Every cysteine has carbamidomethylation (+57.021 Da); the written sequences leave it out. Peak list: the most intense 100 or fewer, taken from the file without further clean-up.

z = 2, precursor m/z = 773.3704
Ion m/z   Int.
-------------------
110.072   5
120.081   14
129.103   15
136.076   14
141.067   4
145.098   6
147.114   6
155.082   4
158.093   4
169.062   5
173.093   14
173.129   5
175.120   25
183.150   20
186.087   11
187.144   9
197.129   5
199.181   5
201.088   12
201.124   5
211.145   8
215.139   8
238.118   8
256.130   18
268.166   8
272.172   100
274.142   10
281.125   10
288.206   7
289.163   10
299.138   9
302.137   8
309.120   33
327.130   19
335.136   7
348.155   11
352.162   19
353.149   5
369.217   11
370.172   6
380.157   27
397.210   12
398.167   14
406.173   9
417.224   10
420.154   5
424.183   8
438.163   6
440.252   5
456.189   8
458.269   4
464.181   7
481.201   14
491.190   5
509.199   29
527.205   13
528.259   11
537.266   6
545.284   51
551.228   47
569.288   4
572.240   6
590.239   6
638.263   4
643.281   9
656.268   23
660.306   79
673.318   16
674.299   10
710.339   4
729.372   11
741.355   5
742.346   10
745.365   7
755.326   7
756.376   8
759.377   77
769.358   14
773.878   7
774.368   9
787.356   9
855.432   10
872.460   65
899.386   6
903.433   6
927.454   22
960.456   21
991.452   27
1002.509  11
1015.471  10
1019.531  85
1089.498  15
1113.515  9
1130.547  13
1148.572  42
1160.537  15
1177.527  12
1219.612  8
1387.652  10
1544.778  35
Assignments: 120.081 is imm. F, 141.067 is a2, 145.098 is int TA-28, 155.082 is int TA-18, 158.093 is y1-17, 169.062 is b2, 173.093 is int TA, 175.120 is y1, 201.088 is int AE, 289.163 is y2, 299.138 is a4, 302.137 is int TAE, 309.120 is b4-18, 327.130 is b4, 348.155 is int AEF, 370.172 is a5, 380.157 is b5-18, 398.167 is b5, 417.224 is y3, 509.199 is b6-18, 527.205 is b6, 528.259 is y4-17, 545.284 is y4, 643.281 is y5-17, 656.268 is b7-18, 660.306 is y5, 742.346 is y6-17, 759.377 is y6, 769.358 is b8-18, 787.356 is b8, 855.432 is y7-17, 872.460 is y7, 1002.509 is y8-17, 1019.531 is y8, 1148.572 is y9, 1219.612 is y10
Candidate sequences: {"N[-17.0265]AGTAEFLVDQQNR": "65%", "anything else": "35%"}

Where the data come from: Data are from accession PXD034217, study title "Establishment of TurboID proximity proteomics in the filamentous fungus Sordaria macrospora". Species: Sordaria macrospora. Sample conditions: material: mycelium; medium: Sordaria Westergaard's medium with 50 nM biotin and 40 mg/L arginine; time: 4 days growth; treatment: biotin boost 10 µM, 30 min; extract: biotin affinity purification (Strep-Tactin). Peptides were generated by digestion with trypsin. Which instrument? Q Exactive HF. Note that fragments of known charge are reported as if singly charged.